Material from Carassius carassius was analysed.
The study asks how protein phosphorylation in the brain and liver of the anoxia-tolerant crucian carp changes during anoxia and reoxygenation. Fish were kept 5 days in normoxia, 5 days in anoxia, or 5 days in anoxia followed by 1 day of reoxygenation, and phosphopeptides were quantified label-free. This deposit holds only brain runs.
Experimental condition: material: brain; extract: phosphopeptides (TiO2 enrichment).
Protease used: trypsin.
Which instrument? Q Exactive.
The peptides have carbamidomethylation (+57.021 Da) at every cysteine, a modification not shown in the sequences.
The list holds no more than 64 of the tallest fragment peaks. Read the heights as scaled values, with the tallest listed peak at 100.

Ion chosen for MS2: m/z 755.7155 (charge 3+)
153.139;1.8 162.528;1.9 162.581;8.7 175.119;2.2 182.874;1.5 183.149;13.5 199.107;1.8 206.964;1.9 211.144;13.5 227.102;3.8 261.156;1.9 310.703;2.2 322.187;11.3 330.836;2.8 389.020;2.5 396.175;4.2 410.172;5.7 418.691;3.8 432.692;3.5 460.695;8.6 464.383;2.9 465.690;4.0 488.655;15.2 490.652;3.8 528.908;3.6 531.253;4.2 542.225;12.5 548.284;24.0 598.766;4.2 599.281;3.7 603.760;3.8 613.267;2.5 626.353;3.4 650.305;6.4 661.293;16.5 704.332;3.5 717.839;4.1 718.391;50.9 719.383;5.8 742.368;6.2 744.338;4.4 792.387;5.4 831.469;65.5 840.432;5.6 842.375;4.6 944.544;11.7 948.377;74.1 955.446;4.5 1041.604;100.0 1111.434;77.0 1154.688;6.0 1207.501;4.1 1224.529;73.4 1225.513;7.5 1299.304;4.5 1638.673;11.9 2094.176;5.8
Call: DDHSLNHEYLPILGLPEFR - firm
Molecular formula: C103H153N27O31; Monoisotopic mass: 2264.1226 Da; Bond coverage: 10 of 18; Neutral mass: 2264.125 Da; Cleavage: one end was not made by the enzyme
Fragment assignments:
- y1, 175.119
- y2, 322.187
- y4, 548.284
- y6, 718.391
- y7, 831.469
- y8, 944.544
- y9, 1041.604
- y10, 1154.688
- b7^2, 410.172
- b8, 948.377
- b9, 1111.434
- b10, 1224.529
- b11^2, 661.293
- b12^2, 717.839
- y4-NH3, 531.253
- b8-H2O^2, 465.690
- b10-NH3, 1207.501
- b10-H2O^2, 603.760
- int. LP-CO, 183.149
- int. PE-CO, 199.107
- int. LP, 211.144
- int. PE, 227.102